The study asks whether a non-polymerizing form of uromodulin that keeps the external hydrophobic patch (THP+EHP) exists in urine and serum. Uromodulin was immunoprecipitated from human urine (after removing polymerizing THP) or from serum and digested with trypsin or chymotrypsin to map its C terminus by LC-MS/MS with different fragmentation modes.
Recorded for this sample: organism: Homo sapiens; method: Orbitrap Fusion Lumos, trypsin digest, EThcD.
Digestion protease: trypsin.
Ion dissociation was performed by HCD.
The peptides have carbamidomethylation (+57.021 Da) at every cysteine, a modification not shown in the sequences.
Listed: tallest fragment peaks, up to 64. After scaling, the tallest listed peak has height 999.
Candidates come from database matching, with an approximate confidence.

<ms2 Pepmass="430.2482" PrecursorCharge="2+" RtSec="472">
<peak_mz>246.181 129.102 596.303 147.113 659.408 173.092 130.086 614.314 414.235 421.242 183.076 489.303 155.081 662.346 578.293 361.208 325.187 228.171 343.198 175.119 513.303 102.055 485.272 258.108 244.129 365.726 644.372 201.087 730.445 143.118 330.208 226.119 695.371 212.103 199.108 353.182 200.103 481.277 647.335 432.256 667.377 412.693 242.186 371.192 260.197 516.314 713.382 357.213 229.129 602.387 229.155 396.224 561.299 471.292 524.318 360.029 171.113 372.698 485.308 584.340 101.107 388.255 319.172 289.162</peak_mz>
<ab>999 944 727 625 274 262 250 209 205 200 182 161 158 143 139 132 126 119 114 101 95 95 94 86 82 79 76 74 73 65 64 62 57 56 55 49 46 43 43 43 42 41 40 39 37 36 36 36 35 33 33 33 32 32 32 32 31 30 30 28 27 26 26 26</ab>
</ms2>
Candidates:
1. EAGLKDVK: 0.99
PTMs: none
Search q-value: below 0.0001
Precursor neutral mass: 858.482 Da
Fragment annotation: 101.107 imm(K) | 102.055 a1 | 129.102 y1-H2O | 130.086 y1-NH3 | 143.118 int(GL-CO) | 147.113 y1 | 171.113 int(GL) | 173.092 a2 | 183.076 b2-H2O | 201.087 b2 | 228.171 y2-H2O | 229.155 y2-NH3 | 242.186 int(LK) | 244.129 int(KD) | 246.181 y2 | 258.108 b3 | 330.208 y6(2+) | 343.198 y3-H2O | 353.182 b4-H2O | 357.213 y7-NH3(2+) | 361.208 y3 | 365.726 y7(2+) | 371.192 b4 | 414.235 int(GLKD) | 421.242 prec-H2O(2+) | 471.292 y4-H2O | 481.277 b5-H2O | 489.303 y4 | 596.303 b6-H2O | 602.387 y5 | 614.314 b6 | 659.408 y6 | 695.371 b7-H2O | 713.382 b7 | 730.445 y7